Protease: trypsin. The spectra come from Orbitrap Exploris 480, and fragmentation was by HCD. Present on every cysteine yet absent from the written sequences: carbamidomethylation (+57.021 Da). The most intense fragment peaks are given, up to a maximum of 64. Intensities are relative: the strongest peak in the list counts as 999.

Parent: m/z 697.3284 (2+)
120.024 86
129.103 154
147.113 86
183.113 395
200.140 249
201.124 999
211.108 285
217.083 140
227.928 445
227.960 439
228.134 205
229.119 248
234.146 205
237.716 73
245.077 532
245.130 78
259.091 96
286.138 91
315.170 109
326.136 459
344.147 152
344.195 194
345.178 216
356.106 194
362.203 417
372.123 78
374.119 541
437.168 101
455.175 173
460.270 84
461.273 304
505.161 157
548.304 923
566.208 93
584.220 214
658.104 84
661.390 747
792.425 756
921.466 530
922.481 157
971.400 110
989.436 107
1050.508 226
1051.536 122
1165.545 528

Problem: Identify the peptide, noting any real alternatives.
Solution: EVDEQ[Deamidated]MLSVQSK
Posterior probability: 99%

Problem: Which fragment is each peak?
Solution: y1 (147.113) | y2 (234.146) | y3 (362.203) | y4 (461.273) | y5 (548.304) | y6 (661.390) | y7 (792.425) | y8 (921.466) | y9 (1050.508) | y10 (1165.545) | b2 (229.119) | b3 (344.147) | y1-18 (129.103) | y3-18 (344.195) | y3-17 (345.178) | b2-18 (211.108) | b3-18 (326.136) | b4-18 (455.175) | b5-18 (584.220) | a2 (201.124) | int. VQ-28 (200.140) | int. DE-28 (217.083) | int. VQ (228.134) | int. DE (245.077) | int. ML (245.130) | int. EQ[Deamidated] (259.091) | int. DEQ[Deamidated] (374.119) | int. DEQ[Deamidated]M (505.161)

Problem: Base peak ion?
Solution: mz=201.124; ion=a2; description=the first 2 residues (EV), charge 1+, minus CO

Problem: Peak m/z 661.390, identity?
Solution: The peak at m/z 661.390 comes from y6, that is, the last 6 residues (LSVQSK), charge 1+.